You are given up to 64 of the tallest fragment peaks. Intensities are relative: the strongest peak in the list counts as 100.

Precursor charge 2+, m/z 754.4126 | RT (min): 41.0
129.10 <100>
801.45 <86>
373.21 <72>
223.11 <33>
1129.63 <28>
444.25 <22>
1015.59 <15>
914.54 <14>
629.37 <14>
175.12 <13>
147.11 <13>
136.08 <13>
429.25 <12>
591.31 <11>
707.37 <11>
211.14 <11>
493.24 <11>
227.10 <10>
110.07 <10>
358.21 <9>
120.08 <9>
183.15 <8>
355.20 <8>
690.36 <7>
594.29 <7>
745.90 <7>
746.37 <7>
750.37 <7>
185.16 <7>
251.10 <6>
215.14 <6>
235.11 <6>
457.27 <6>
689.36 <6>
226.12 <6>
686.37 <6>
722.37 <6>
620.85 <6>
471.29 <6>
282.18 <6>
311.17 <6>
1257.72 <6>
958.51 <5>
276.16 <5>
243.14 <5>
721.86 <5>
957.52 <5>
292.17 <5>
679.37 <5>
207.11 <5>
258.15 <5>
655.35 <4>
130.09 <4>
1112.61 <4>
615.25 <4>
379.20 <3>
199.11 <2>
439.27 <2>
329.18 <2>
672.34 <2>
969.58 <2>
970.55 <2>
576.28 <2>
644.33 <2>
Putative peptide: SYKNTIPLFAPEK
Posterior probability: 99%
Next best: none found
Chemical formula: C71H110N16O20
Precursor mass error: +1.6 ppm
Protein match: Tryptophan--tRNA ligase (trpS, Q0RCC0)
Position in protein: 212-224
Organism: Frankia alni
Neutral mass: 1506.811 Da
Ions assigned: immonium F at 120.08 | y1-H2O+ at 129.10 | y1-NH3+ at 130.09 | immonium Y at 136.08 | y1+ at 147.11 | int. IP-CO at 183.15 | int. PE-CO at 199.11 | int. IP at 211.14 | int. TI at 215.14 | a2+ at 223.11 | int. PE at 227.10 | int. KN at 243.14 | b2+ at 251.10 | y2-H2O+ at 258.15 | y2+ at 276.16 | int. YK at 292.17 | int. NTI-H2O at 311.17 | int. NTI at 329.18 | y3-H2O+ at 355.20 | int. PLF at 358.21 | y3+ at 373.21 | b3+ at 379.20 | int. PLFA at 429.25 | y4+ at 444.25 | b4+ at 493.24 | b5-H2O+ at 576.28 | y5+ at 591.31 | b5+ at 594.29 | y11-NH3++ at 620.85 | y11++ at 629.37 | int. PLFAPE at 655.35 | a6+ at 679.37 | b6-H2O+ at 689.36 | b6+ at 707.37 | prec-NH3++ at 745.90 | y7+ at 801.45 | y8+ at 914.54 | y9+ at 1015.59 | y10-NH3+ at 1112.61 | y10+ at 1129.63 | y11+ at 1257.72

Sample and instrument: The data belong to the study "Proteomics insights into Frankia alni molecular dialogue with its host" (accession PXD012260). This one is from Frankia alni ACN14a. The proteins had been digested by trypsin. Instrument of acquisition: Q Exactive.